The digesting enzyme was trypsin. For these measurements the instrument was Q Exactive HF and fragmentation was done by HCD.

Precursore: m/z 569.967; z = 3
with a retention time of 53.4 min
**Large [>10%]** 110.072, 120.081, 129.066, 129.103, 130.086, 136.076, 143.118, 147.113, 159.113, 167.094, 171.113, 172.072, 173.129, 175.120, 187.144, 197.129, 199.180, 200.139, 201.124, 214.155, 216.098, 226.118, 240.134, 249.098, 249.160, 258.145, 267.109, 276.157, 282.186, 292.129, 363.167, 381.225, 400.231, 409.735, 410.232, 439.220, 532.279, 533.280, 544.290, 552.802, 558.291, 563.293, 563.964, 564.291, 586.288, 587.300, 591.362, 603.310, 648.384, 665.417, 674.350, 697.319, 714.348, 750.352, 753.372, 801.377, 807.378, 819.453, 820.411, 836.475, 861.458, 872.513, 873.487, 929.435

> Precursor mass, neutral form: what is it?
From (m/z − 1.00728) × 3 we get 1706.879 Da.

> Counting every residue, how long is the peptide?
Residues: 15.

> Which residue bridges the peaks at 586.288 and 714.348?
The observed gap, 128.060, agrees with the residue mass of glutamine (Q), 128.059.

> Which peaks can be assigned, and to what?
y1+ (147.113), y2+ (276.157), y3+ (439.220), y4+ (586.288), y5+ (714.348), y6+ (801.377), y8+ (929.435), b6+ (665.417), b8+ (836.475), y1-H2O+ (129.103), y1-NH3+ (130.086), y2-H2O+ (258.145), y5-NH3+ (697.319), b3-NH3+ (381.225), b5-NH3+ (591.362), b6-NH3+ (648.384), b8-NH3+ (819.453), b8-H2O++ (409.735), b8-NH3++ (410.232), b11-H2O++ (552.802), a2+ (214.155), precursor-H2O+++ (563.964), precursor-NH3+++ (564.291), internal GA (129.066), internal IG-CO (143.118), internal IG (171.113), internal GN (172.072), internal SQ (216.098), internal SQF (363.167), Imm-F (120.081), Imm-Y (136.076)

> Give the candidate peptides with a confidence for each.
QIRPIGNGASQFYEK (almost certain)